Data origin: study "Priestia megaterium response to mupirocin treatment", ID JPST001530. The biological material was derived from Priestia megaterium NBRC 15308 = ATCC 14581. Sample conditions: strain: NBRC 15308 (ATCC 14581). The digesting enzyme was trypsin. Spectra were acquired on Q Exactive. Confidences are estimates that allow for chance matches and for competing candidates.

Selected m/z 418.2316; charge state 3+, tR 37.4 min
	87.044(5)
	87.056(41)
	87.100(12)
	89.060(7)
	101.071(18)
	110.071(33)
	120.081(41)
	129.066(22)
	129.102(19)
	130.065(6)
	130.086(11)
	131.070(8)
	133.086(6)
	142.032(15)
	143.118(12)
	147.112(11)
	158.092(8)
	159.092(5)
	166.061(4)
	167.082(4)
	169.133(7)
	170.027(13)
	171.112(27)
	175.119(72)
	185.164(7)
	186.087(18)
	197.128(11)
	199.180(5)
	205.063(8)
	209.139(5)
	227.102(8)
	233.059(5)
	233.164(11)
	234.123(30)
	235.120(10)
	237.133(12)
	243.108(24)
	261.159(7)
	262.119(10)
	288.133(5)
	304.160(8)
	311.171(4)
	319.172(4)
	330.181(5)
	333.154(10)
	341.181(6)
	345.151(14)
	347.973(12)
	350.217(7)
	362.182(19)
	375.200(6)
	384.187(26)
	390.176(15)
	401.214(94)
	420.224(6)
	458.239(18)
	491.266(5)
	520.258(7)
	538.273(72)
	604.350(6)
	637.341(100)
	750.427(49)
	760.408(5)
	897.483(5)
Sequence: IGANFIVHPER (99%)
Elemental formula: C57H89N17O15; Mass error: +0.5 ppm; Matched intensity: 74%; Bonds covered: 7 of 10; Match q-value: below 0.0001; Protein match: UDP-glucose/GDP-mannose dehydrogenase family, NAD binding domain protein (BG04_3633, A0A0B6A8D8); Position in protein: 112-122; Species: Priestia megaterium; Precursor neutral mass: 1251.673 Da; Order taken from the database: I1-G2, A3-F5
Annotation: N immonium at 87.056, internal-GA-CO at 101.071, H immonium at 110.071, F immonium at 120.081, internal-GA at 129.066, a2+ at 143.118, y1-NH3+ at 158.092, b2+ at 171.112, y1+ at 175.119, internal-AN at 186.087, internal-VH-CO at 209.139, internal-PE at 227.102, internal-FI-CO at 233.164, internal-NF-CO at 234.123, internal-HP at 235.120, internal-VH at 237.133, internal-GAN at 243.108, internal-FI at 261.159, internal-NF at 262.119, y2+ at 304.160, y5++ at 319.172, internal-ANF at 333.154, internal-IVH at 350.217, internal-NFI at 375.200, y3-NH3+ at 384.187, internal-GANF at 390.176, y3+ at 401.214, y4-H2O+ at 520.258, y4+ at 538.273, y5+ at 637.341, y6+ at 750.427